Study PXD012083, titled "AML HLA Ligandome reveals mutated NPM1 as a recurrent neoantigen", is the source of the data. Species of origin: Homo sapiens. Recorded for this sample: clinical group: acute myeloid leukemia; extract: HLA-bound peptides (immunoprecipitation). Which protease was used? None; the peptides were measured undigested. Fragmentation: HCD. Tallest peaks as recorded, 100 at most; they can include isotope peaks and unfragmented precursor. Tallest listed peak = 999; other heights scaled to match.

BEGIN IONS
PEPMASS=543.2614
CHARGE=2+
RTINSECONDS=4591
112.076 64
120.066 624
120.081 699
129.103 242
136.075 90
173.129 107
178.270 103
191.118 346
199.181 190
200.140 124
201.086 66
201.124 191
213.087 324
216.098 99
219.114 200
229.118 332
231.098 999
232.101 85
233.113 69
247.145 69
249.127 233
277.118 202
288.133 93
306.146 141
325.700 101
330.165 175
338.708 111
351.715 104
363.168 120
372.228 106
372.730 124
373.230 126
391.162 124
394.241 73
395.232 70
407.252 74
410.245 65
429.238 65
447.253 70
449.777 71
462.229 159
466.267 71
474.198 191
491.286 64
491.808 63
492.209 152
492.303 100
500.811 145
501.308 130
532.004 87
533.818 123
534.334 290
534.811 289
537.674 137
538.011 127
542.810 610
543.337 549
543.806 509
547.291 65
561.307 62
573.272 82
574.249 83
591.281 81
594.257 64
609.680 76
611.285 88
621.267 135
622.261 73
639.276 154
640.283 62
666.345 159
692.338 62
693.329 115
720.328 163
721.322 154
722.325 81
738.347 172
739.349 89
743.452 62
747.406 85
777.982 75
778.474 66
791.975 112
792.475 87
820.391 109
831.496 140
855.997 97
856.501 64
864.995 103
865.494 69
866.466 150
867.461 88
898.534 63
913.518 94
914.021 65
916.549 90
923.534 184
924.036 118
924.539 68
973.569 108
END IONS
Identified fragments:
120.066: y1
277.118: b2
391.162: b3
492.209: b4
639.276: b5
738.347: b6
231.098: y2-H2O
330.165: y3-H2O
429.238: y4-H2O
474.198: b4-H2O
621.267: b5-H2O
721.322: b6-NH3
820.391: b7-NH3
249.127: a2
363.168: a3
611.285: a5
120.081: Imm-F
232.101: y2-H2O isotope
640.283: b5 isotope
722.325: b6-NH3 isotope
739.349: b6 isotope
Peptide: FENTFVVET
Confidence: 0.99
Modified residues: none; Molecular formula: C50H72N10O17; Precursor mass error: +0.5 ppm; Matched intensity: 31%; Bonds covered: 6 of 8; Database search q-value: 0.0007; Protein: Integral membrane protein 2C (ITM2C, Q9NQX7); Residues whose order the peaks leave open: F1-E2, V7-E8